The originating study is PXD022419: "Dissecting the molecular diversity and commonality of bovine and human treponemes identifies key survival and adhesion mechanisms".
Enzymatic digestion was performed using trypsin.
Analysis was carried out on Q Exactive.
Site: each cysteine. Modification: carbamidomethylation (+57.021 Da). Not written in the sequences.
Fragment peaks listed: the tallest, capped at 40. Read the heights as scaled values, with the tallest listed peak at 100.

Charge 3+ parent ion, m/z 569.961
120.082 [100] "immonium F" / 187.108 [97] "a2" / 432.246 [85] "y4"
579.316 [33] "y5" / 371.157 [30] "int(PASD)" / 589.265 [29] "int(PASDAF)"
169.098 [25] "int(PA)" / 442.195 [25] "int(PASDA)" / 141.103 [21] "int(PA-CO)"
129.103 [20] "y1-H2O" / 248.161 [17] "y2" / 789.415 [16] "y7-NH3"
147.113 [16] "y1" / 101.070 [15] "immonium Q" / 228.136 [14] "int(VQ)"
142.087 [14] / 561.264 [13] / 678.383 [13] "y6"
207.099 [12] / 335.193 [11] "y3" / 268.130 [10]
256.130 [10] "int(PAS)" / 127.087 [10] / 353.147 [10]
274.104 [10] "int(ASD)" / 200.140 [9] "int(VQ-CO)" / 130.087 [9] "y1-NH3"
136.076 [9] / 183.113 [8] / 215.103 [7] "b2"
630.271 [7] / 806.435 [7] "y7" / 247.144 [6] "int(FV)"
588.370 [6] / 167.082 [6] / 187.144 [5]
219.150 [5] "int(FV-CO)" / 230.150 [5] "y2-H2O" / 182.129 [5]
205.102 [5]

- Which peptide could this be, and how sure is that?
  * DVPASDAFVQVFPSTK (99%)

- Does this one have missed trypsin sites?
  There are none.

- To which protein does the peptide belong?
  Ion-translocating oxidoreductase complex subunit C (rnfC, A0A0B7GX01, Treponema phagedenis), residues 17 to 32.